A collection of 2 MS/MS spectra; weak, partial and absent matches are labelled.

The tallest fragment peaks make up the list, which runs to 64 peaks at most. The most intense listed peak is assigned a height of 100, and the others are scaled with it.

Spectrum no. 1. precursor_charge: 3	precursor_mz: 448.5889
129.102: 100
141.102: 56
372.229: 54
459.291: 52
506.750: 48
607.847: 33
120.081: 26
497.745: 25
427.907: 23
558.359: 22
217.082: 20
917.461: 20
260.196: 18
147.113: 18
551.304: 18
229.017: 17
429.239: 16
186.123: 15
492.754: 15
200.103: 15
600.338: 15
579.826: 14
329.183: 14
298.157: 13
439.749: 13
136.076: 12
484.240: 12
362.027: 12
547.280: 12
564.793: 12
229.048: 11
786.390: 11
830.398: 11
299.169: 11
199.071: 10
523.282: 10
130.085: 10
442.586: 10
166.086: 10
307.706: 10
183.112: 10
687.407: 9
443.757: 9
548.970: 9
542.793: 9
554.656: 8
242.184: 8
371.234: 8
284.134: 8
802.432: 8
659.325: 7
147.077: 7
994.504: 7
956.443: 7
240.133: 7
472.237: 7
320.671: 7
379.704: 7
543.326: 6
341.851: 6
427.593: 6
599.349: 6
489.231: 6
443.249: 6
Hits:
1. [Carbamidomethyl]-KLKDDEVAQLK (prob. 65%)
2. K[Carbamidomethyl]LKDDEVAQLK (prob. 25%)
From protein: L-lactate dehydrogenase B chain (LDHB, P07195); Residues: 308-318
Fragment assignments (top candidate):
* 129.10 = y1-H2O
* 141.10 = b2-H2O++
* 459.29 = y4
* 558.36 = y5
* 917.46 = y8
* 260.20 = y2
* 147.11 = y1
* 186.12 = b1
* 579.83 = y10++
* 329.18 = b5++
* 786.39 = b6
* 299.17 = internal-VAQ
* 523.28 = y9++
* 130.09 = y1-NH3
* 442.59 = parent-H2O+++
* 687.41 = y6
* 542.79 = b9++
* 242.18 = y2-H2O
* 371.23 = y3-NH3
* 802.43 = y7
* 320.67 = b5-NH3++

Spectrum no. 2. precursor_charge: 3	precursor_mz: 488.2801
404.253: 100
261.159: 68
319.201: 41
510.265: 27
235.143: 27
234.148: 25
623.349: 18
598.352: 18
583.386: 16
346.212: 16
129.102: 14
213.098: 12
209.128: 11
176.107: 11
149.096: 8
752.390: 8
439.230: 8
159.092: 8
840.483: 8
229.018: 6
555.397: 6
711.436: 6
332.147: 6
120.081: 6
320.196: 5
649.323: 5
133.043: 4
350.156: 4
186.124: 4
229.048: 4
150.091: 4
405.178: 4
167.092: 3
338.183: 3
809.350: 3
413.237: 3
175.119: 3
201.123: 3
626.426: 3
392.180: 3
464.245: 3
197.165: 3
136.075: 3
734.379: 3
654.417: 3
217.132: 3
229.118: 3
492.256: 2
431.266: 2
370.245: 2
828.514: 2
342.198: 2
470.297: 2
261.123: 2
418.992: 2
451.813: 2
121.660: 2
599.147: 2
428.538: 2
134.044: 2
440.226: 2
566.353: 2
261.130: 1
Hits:
1. [Carbamidomethyl]-KLALDIEIATYR (prob. 35%)
2. K[Carbamidomethyl]LALDIEIATYR (prob. 35%)
3. AKLGLDIEIATYR (prob. 5%)
Fragment assignments (top candidate):
* 510.27 = y4
* 623.35 = y5
* 598.35 = b5
* 752.39 = y6
* 439.23 = y3
* 840.48 = b7
* 711.44 = b6
* 186.12 = b1
* 338.18 = y2
* 175.12 = y1
* 136.08 = imm Y
* 734.38 = y6-H2O
* 492.26 = y4-H2O
* 370.25 = b3

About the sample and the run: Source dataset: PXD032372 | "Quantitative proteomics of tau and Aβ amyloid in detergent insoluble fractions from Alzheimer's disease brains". The biological source of the sample is Homo sapiens. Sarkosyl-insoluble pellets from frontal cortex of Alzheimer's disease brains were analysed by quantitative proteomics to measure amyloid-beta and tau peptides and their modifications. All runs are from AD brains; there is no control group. Sample details: material: frontal cortex; clinical group: Alzheimer's disease. Digestion was done with Lys-N. Spectra were acquired by HCD fragmentation; the instrument was Orbitrap Eclipse.